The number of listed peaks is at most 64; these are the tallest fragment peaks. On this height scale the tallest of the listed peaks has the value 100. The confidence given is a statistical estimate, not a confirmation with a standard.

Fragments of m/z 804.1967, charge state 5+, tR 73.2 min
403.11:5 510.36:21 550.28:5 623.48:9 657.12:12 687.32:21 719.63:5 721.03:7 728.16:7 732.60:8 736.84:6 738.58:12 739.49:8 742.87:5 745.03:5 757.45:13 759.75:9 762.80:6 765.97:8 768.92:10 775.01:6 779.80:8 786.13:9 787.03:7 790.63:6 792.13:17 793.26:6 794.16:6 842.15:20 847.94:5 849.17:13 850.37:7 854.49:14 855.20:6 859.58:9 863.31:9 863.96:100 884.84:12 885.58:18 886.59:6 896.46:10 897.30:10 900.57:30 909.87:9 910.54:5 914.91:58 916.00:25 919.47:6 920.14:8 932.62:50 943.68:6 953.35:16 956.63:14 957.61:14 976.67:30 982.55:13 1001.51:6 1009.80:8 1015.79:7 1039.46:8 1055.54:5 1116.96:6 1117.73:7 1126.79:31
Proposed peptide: QYAGFSTVEESNKFYRDNIAAGQQGLSVAFDLPTHR
Confidence: 0.90
Modified residues: none; Elemental formula: C178H266N50O57; Mass error: +0.5 ppm; Matched intensity: 16%; Observed mass: 4015.947 Da; Order not shown by the fragments: Q1-V8, E9-I19, A21-Q23, G25-V28, P33-R36
Peak labels:
* 510.36 = y4
* 623.48 = y5
* 738.58 = y6
* 885.58 = y7
* 956.63 = y8
* 657.12 = y12++
* 721.03 = y13++
* 849.17 = y16++
* 884.84 = y17++
* 854.49 = b8
* 886.59 = y7 isotope

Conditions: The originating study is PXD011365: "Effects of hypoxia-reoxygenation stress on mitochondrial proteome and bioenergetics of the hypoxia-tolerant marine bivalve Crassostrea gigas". The sample originates from Magallana gigas. The sample: material: gill mitochondria. The digesting enzyme was trypsin. Fragmentation was carried out by CID. Fragments were measured at unit resolution, so match them within 0.5 m/z.